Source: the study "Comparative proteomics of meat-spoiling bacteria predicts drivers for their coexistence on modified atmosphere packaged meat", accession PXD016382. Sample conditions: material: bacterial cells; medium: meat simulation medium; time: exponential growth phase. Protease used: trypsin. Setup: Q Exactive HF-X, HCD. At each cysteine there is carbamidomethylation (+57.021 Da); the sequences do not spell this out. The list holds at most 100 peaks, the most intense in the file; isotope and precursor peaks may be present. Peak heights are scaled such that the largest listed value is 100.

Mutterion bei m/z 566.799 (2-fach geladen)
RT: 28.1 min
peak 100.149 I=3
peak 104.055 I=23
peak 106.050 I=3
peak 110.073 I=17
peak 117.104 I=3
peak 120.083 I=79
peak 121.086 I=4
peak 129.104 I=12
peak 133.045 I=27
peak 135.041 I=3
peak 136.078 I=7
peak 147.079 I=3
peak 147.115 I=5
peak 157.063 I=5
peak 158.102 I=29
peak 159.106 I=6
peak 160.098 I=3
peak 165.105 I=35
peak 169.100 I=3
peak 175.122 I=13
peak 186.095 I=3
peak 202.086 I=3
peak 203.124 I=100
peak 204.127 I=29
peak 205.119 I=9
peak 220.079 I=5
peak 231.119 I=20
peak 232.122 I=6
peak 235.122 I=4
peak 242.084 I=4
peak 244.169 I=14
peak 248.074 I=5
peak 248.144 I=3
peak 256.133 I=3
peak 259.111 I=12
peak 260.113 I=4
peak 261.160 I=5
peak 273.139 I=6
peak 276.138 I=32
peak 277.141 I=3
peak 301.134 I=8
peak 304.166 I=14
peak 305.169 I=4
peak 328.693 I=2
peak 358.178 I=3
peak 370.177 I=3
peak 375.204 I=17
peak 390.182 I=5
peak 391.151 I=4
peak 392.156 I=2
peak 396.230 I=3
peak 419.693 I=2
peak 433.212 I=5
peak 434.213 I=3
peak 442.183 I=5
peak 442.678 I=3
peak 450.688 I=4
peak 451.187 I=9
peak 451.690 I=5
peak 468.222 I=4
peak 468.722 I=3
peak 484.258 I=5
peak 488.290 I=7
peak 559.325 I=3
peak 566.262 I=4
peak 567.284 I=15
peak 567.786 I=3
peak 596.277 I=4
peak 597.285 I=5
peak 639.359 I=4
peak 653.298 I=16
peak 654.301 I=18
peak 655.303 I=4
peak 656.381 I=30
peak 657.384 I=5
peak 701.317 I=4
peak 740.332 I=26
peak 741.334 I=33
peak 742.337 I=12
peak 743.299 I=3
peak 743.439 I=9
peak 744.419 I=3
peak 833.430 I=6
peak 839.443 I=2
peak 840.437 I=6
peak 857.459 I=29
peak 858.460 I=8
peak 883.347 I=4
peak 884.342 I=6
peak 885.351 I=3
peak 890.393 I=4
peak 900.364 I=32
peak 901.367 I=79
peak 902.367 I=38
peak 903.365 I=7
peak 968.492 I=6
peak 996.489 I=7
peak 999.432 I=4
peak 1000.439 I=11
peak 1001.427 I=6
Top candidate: FQNSPAINNK 0.99
Chemical formula: C49H77N15O16
Explained intensity: 27%
Backbone bonds with an ion: 8 of 9
Neutral mass: 1131.583 Da
Stretches of unproven order: F1-Q2
Peaks accounted for:
ion	m/z
imm F	120.08
b2	276.14
y6	656.38
y8	857.46
y3	375.20
b2-NH3	259.11
y1-H2O	129.10
y8 M+1	858.46
y4	488.29
y9-NH3	968.49
y8-NH3	840.44
y1	147.12
y9-H2O^2+	484.26
y2	261.16
y6 M+1	657.38
b3	390.18
y6-NH3	639.36
b2-NH3 M+1	260.11
imm F M+1	121.09
y5	559.33
a2	248.14
int PAIN	396.23
y3-NH3	358.18
int NSPA	370.18
b2 M+1	277.14
int SPA	256.13
y6^2+	328.69
y8-H2O	839.44
Apparently also in the isolation window: MVCSGYEER (2+), giving y1 175.12, b2 231.12, y2 304.17, b3 391.15, y3 433.21, y4 596.28, y5 653.30, y6 740.33, y7 900.36, y8 999.43